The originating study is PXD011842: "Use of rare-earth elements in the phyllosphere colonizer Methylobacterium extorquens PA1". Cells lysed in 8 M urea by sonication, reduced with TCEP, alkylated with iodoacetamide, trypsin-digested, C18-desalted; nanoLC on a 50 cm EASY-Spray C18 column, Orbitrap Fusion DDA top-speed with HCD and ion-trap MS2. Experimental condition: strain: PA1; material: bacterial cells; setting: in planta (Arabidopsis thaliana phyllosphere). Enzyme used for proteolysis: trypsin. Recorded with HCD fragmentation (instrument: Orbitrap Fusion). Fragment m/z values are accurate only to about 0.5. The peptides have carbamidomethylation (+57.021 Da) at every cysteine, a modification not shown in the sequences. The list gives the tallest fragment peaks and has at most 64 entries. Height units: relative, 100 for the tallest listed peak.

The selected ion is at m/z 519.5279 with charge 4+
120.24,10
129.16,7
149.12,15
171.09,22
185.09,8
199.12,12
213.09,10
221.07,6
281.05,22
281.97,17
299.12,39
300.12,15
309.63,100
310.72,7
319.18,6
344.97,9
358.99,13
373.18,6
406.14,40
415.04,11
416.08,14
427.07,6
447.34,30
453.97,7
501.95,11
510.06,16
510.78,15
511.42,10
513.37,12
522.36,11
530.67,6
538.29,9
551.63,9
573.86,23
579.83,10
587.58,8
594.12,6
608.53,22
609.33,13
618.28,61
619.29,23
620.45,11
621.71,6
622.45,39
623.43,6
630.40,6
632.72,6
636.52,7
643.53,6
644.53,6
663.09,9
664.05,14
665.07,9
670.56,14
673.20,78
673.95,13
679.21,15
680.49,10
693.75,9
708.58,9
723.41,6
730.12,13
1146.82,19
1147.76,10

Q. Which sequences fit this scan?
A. TPPKPRPPMTLAGLPDACR
P(correct): 0.99
Lower-ranked matches: none in contention

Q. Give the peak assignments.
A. 309.63 y5²⁺, 673.20 b13²⁺, 618.28 y5, 406.14 y3, 619.29 y5 M+1, 171.09 a2, 664.05 b13-H2O²⁺, 199.12 b2, 501.95 b9²⁺, 644.53 b12²⁺

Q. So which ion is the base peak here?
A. At m/z 309.63 the ion is y5²⁺, which denotes the last 5 residues (PDACR), charge 2+.

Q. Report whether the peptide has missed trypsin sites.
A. Zero.

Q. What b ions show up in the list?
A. b2, b9, b12 and b13.